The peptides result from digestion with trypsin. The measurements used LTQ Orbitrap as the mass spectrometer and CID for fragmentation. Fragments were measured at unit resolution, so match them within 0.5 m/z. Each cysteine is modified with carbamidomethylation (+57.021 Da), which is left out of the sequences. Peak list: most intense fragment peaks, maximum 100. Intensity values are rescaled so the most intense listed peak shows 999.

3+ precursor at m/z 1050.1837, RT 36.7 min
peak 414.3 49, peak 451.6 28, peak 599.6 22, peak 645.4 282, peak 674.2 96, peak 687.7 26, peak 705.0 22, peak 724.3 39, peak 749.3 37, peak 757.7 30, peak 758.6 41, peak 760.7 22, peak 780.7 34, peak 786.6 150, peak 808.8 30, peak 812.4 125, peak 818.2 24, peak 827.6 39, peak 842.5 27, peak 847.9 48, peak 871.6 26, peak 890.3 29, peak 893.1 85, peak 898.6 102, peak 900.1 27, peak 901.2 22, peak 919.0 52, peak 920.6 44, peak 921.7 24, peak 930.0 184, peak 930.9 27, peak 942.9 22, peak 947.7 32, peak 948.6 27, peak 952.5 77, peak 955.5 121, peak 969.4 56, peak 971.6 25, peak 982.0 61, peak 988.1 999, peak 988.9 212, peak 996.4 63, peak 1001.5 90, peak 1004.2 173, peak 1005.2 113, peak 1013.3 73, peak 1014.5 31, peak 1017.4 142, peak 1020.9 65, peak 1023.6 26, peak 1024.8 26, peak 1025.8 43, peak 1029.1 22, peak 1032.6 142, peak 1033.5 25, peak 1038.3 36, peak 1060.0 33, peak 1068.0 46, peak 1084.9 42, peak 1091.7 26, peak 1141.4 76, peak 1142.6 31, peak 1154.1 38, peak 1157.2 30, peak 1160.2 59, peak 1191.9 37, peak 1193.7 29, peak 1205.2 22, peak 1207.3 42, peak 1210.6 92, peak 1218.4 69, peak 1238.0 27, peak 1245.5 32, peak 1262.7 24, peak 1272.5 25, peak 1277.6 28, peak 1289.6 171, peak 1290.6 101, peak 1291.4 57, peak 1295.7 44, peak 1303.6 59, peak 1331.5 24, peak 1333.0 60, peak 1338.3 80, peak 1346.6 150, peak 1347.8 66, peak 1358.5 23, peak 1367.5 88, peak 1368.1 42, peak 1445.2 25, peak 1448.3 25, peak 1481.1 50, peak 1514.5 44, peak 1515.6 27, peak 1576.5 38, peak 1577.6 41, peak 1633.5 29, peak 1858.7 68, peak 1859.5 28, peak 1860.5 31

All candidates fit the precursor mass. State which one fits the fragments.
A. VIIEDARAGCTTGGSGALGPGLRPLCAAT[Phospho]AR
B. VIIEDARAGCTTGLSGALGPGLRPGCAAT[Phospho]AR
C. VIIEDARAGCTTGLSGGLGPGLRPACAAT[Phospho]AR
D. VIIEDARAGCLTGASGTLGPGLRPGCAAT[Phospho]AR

Which one? D, VIIEDARAGCLTGASGTLGPGLRPGCAAT[Phospho]AR. b and y ions matched to peaks: 11 for A, 10 for B, 7 for C and 14 for D.

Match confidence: high, 90%
Peak labels:
y21^2: 1032.6
y30^3: 1017.4
b16^2: 786.6
b25^2: 1210.6
y12-NH3: 1289.6
y13-NH3: 1346.6
y17-H3PO4^2: 812.4
y18-H3PO4^2: 847.9